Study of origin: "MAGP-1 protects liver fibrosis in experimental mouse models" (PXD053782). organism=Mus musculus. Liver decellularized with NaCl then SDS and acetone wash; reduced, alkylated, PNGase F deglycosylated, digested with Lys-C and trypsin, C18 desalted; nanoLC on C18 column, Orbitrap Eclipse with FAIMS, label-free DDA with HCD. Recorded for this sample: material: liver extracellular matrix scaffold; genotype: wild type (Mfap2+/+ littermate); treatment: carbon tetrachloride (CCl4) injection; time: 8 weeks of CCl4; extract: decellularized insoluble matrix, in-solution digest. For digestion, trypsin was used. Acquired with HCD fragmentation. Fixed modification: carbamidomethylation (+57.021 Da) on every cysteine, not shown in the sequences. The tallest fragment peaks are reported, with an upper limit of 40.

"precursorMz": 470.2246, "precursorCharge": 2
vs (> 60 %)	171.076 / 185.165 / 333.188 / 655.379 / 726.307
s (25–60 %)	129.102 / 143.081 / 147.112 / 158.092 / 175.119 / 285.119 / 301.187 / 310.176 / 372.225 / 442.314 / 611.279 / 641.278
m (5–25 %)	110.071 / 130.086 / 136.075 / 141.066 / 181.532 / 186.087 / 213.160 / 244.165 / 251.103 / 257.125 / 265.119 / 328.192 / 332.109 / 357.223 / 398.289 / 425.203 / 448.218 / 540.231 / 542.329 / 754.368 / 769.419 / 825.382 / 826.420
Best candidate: NAITDDYK - 99%
Precursor error: +0.1 ppm; Matched intensity: 25%; Bond coverage: 6 of 7; Species: Mus musculus
Labelled peaks: y1 = 147.112, y2 = 310.176, y3 = 425.203, y4 = 540.231, y5 = 641.278, y6 = 754.368, b2 = 186.087, y1-H2O = 129.102, y1-NH3 = 130.086, a2 = 158.092, internal-TDD = 332.109, imm. Y = 136.075